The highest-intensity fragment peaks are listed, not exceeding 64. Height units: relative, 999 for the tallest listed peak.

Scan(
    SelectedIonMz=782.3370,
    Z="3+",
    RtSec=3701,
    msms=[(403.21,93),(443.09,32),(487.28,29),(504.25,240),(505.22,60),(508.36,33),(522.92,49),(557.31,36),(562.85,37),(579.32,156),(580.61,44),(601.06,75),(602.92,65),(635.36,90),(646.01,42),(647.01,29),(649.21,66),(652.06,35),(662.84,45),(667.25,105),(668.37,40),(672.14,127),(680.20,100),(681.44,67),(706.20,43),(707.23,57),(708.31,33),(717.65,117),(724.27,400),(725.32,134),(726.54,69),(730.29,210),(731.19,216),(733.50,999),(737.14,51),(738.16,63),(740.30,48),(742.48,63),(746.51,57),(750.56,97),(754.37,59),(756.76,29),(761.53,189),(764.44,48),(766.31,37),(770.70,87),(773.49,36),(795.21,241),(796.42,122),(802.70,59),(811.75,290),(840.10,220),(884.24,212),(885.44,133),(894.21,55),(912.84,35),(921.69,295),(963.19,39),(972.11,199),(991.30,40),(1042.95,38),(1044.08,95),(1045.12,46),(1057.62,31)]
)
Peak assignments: 724.27 (y7), 921.69 (b14++), 811.75 (b12++), 795.21 (y8), 504.25 (y5), 840.10 (b13++), 731.19 (y13++), 884.24 (b6 or y16++), 972.11 (b15++), 579.32 (b3), 725.32 (y7 isotope), 667.25 (y6), 680.20 (b4), 403.21 (y4), 649.21 (y6-H2O), 505.22 (y5 isotope), 668.37 (y6 isotope)
Call: [+229.1629]-DYATGFC[+57.0215]C[+57.0215]SC[+57.0215]VAGYTGNGR
Confidence in the match: 0.99
Could also be: none close
Calculated mass: 2343.9874 Da | Precursor mass error: +0.8 ppm | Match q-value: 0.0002 | Taxon: Homo sapiens | Order taken from the database: D1-A3, G5-F6, C7-V11, G16-R19

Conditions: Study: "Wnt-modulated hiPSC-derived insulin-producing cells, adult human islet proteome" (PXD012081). Origin (species): Homo sapiens. The proteins underwent trypsin digestion. For these measurements the instrument was Orbitrap Fusion and fragmentation was done by CID. Fragments were measured at unit resolution, so match them within 0.5 m/z.